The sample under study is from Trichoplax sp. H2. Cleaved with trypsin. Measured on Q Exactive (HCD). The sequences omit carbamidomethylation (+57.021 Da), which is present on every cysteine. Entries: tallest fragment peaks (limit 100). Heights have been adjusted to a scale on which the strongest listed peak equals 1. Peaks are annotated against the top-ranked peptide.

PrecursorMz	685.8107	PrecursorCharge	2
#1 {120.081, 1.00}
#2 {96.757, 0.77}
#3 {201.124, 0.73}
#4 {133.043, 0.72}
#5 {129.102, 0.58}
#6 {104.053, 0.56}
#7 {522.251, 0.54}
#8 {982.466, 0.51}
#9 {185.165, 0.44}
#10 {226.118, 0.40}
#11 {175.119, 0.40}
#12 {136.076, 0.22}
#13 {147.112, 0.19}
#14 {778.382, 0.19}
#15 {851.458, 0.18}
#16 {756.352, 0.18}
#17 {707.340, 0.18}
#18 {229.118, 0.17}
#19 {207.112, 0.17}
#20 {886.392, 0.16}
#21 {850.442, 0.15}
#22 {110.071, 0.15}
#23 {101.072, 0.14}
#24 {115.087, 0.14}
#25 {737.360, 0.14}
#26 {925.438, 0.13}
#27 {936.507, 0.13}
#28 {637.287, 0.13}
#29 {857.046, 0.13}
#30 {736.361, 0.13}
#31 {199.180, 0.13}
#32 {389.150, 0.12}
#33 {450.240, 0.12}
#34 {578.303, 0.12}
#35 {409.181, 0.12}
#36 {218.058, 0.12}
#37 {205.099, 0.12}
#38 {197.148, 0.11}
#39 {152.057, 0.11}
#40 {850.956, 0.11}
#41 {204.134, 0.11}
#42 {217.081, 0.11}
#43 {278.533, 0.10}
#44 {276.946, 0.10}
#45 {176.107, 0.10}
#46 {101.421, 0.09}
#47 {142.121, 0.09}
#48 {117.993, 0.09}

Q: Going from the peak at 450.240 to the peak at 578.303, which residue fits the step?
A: Observed 128.063, residue mass 128.059, matched to glutamine (Q).

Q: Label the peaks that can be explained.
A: 101.072 imm(Q) | 120.081 imm(F) | 133.043 imm(C(cam)) | 175.119 y1 | 201.124 a2 | 229.118 b2 | 389.150 b3 | 450.240 y4 | 578.303 y5 | 707.340 y6 | 778.382 y7 | 925.438 y8 | 982.466 y9

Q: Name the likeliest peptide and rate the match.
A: DLCGFAEQFGAR, probability 99%